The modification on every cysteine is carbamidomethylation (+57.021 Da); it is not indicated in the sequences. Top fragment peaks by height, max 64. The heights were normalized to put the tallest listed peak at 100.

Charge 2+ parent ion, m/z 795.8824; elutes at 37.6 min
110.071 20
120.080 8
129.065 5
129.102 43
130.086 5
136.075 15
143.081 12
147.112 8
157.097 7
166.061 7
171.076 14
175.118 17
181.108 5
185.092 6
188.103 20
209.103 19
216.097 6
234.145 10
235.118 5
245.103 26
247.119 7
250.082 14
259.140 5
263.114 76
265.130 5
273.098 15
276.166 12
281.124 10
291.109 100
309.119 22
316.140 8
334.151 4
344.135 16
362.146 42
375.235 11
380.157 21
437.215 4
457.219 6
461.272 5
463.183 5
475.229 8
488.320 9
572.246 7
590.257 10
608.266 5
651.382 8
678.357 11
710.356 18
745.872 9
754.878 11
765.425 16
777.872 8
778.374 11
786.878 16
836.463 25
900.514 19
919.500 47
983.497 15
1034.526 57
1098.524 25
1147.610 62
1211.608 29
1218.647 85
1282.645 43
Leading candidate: (+42.01)-EHALDM(+15.99)ANYLVTR [medium]
Measured neutral mass: 1589.750 Da
Peak identities: 110.071 -> imm H, 136.075 -> imm Y, 175.118 -> y1, 181.108 -> internal HA-CO, 209.103 -> internal HA, 259.140 -> y2-NH3, 276.166 -> y2, 281.124 -> a2, 291.109 -> b2-H2O, 309.119 -> b2, 362.146 -> b3-H2O, 375.235 -> y3, 380.157 -> b3, 437.215 -> internal HALD, 475.229 -> b4-H2O, 488.320 -> y4, 590.257 -> b5-H2O, 608.266 -> b5, 651.382 -> y5, 678.357 -> y12-CH4SO++, 710.356 -> y12++, 765.425 -> y6, 786.878 -> prec-H2O++, 836.463 -> y7, 919.500 -> y8-CH4SO, 983.497 -> y8, 1034.526 -> y9-CH4SO, 1098.524 -> y9, 1147.610 -> y10-CH4SO, 1211.608 -> y10, 1218.647 -> y11-CH4SO, 1282.645 -> y11

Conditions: Species sampled: Prevotella intermedia ATCC 25611 = DSM 20706. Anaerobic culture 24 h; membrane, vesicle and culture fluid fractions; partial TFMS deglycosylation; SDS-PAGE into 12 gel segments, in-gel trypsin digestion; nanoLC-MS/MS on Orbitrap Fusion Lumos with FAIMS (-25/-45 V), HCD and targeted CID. Sample conditions: strain: ATCC 25611; medium: brain-heart infusion and tryptic soy broth with hemin, vitamin K and cysteine; time: 24 h growth. Protease used: trypsin. Measurements were performed with Orbitrap Fusion Lumos as the instrument.